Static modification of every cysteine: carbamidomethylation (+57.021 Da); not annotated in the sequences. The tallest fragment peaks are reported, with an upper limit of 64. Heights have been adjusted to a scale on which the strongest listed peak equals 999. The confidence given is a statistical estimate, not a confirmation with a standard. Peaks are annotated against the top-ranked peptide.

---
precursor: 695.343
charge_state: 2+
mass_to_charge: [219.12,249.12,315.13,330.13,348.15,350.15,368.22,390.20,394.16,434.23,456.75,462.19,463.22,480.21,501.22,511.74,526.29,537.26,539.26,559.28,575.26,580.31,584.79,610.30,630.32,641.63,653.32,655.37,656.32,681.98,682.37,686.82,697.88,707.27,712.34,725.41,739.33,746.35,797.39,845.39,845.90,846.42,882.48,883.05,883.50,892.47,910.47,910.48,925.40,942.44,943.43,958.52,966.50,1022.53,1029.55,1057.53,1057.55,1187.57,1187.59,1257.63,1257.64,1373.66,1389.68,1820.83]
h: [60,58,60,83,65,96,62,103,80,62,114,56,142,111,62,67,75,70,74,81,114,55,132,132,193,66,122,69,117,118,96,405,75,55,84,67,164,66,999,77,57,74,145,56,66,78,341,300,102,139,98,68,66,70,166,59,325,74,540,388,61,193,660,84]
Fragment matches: 480.21: y4, 845.39: y7, 942.44: y8, 682.37: b6, 797.39: b7, 910.47: b8, 1057.55: b9, 1257.63: b11, 315.13: y3-H2O, 462.19: y4-H2O, 925.40: y8-NH3, 390.20: b7-H2O 2+, 892.47: b8-H2O, 584.79: b10-H2O 2+, 1029.55: a9, 686.82: p-NH3 2+, 1389.68: p, 350.15: int PHD, 610.30: int PHDIF
Best match: YGVKPHDIFEAN
ID confidence: 0.99
PTMs: none | Chemical formula: C64H92N16O19 | Calculated mass: 1388.6725 Da | Matched intensity: 50% | Bonds covered: 7 of 11 | Protein match: Calponin-1 (CNN1, P51911) | Location: 98-109 | Protein's organism: Homo sapiens | Observed mass: 1388.671 Da | Peptide ends: one end was not made by the enzyme | Order taken from the database: Y1-K4, E10-A11

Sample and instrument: The sample was sourced from Homo sapiens. Digestion enzyme: trypsin. These spectra were measured on timsTOF Pro. Processing: isotope clusters collapsed and converted to charge 1; other peaks left as measured.